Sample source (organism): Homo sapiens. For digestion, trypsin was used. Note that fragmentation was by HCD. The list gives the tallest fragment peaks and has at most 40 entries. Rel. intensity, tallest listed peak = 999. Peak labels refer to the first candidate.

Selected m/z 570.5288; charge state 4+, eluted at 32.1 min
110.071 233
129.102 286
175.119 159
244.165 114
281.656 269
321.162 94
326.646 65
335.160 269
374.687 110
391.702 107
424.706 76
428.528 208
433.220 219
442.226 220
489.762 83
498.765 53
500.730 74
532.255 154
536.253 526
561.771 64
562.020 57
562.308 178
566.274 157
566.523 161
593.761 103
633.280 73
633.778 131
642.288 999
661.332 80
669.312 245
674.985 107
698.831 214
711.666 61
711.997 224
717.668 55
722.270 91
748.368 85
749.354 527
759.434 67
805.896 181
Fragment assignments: 175.119 -> y1 | 562.308 -> y5 | 281.656 -> y5(2+) | 748.368 -> y7 | 374.687 -> y7(2+) | 500.730 -> y9(2+) | 536.253 -> y10(2+) | 593.761 -> y11(2+) | 642.288 -> y12(2+) | 428.528 -> y12(3+) | 698.831 -> y13(2+) | 749.354 -> y14(2+) | 805.896 -> y15(2+) | 674.985 -> y19(3+) | 717.668 -> y20(3+) | 532.255 -> b5 | 669.312 -> b6 | 335.160 -> b6(2+) | 391.702 -> b7(2+) | 442.226 -> b8(2+) | 498.765 -> b9(2+) | 633.280 -> y12-H2O(2+) | 633.778 -> y12-NH3(2+) | 326.646 -> b6-NH3(2+) | 433.220 -> b8-H2O(2+) | 489.762 -> b9-H2O(2+) | 566.274 -> prec-NH3(4+) | 110.071 -> imm. H | 566.523 -> prec-NH3(4+) M+1
Candidates:
#1 KQSGMHLTLPDAHDADSGSRR (0.99)
Mods: none | Molecular formula: C92H151N33O33S | Monoisotopic mass: 2278.0873 Da | Explained intensity: 83% | Backbone bonds with an ion: 13 of 20 | Protein match: Tetratricopeptide repeat protein 7A (TTC7A, Q9ULT0) | Position in protein: 656-676 | Measured neutral mass: 2278.086 Da | Order not shown by the fragments: S3-M5, H13-D14, A15-D16, S17-R20